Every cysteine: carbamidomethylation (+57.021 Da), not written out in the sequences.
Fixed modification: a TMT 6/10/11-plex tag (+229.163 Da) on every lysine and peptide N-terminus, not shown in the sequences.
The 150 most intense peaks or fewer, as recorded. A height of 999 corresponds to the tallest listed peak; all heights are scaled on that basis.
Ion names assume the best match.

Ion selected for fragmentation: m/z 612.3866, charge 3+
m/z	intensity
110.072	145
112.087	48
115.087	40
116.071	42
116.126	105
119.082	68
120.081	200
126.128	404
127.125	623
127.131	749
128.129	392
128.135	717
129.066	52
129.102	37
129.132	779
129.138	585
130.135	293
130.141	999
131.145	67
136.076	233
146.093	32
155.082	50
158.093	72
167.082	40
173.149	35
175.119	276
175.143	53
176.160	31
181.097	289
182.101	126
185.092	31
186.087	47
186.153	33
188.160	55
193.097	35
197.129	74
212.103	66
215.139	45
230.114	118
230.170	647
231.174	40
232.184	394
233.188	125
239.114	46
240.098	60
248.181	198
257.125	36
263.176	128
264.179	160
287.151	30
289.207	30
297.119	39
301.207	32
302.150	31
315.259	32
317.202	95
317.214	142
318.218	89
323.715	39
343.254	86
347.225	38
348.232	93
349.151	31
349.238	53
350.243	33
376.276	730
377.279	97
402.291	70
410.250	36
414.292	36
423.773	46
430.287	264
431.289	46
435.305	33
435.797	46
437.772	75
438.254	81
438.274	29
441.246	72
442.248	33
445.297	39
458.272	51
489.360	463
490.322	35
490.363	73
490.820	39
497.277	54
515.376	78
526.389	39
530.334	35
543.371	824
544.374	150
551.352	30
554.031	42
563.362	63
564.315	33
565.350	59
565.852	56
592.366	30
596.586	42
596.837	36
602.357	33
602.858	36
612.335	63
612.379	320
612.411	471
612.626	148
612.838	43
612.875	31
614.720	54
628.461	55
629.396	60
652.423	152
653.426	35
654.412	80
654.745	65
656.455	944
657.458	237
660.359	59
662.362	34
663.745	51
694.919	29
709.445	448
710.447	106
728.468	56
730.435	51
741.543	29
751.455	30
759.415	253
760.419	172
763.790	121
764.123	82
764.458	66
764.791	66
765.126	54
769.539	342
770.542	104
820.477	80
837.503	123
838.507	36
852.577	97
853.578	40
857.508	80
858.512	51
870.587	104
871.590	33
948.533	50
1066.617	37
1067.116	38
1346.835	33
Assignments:
  376.28 y1
  489.36 y2
  652.42 y3
  709.45 y4
  837.50 y5
  1066.62 y7
  317.20 b1
  430.29 b2
  543.37 b3
  656.46 b4
  769.54 b5
  870.59 b6
  820.48 y5-NH3
  948.53 y6-NH3
  694.92 y10-NH3(2+)
  852.58 b6-H2O
  289.21 a1
  402.29 a2
  515.38 a3
  628.46 a4
  741.54 a5
  158.09 internal QG-CO
  186.09 internal QG
  197.13 internal LT-H2O
  212.10 internal TQ-H2O
  215.14 internal LT
  230.11 internal TQ
  257.13 internal QQ
  349.15 internal QGY
  136.08 immonium Y
  230.17 tag ion
  126.13 reporter ion
  127.13 reporter ion
  127.13 reporter ion
  128.13 reporter ion
  128.14 reporter ion
  129.13 reporter ion
  129.14 reporter ion
  130.14 reporter ion
  130.14 reporter ion
  131.15 reporter ion
  231.17 tag ion 13C
  377.28 y1 13C
  431.29 b2 13C
  490.36 y2 13C
  544.37 b3 13C
  653.43 y3 13C
  657.46 b4 13C
  710.45 y4 13C
  770.54 b5 13C
  838.51 y5 13C
  853.58 b6-H2O 13C
  871.59 b6 13C
Likeliest peptide: SILLLTQQGYIK
Probability correct: 99%
Alternatives: none found
Chemical formula: C80[13C]8H149N17[15N]2O22 | Error: +2.5 ppm | Explained intensity: 63% | Cleavages seen: 11 of 11 | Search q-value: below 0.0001 | Protein: DNA gyrase subunit A (gyrA, Q31RN3) | Location: 508-519 | Species: Synechococcus elongatus | Precursor neutral mass: 1834.138 Da | Order taken from the database: none

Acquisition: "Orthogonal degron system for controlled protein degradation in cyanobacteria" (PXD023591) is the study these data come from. Organism(s): Synechococcus elongatus PCC 7942 = FACHB-805. The digestion used trypsin.